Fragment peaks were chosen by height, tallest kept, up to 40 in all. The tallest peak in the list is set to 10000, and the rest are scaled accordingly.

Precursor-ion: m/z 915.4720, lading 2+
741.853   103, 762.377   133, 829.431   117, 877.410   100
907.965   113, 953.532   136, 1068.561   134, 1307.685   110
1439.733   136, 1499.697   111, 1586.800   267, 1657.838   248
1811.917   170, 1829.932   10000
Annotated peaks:
  1829.932 prec
  1586.800 y14
  1657.838 y15
  953.532 y9
  1439.733 y13
  1068.561 y10
  762.377 b7
  829.431 y15 2+
  1499.697 b14
  1307.685 y12-NH3
  877.410 b8
Ranking:
1. TAAFDQKDYATSISLAK	strong, 90%
Mods: none
Formula: C81H128N20O28
Error: +4.8 ppm
Matched intensity: 97%
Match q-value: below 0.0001
Protein: YaiO family outer membrane beta-barrel protein (yaiO, A0A3M7TK51)
Residues: 34-50
Protein's organism: Chryseobacterium nematophagum
Residues the ladder does not order: T1-A2, D5-K7, Y9-S14, L15-K17

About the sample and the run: The biological source of the sample is Chryseobacterium nematophagum. Conditions of this sample: material: culture supernatant (secreted proteins); genotype: wild type; time: overnight culture; extract: TCA precipitation. Peptides were produced with trypsin as the protease. Acquisition instrument: timsTOF HT.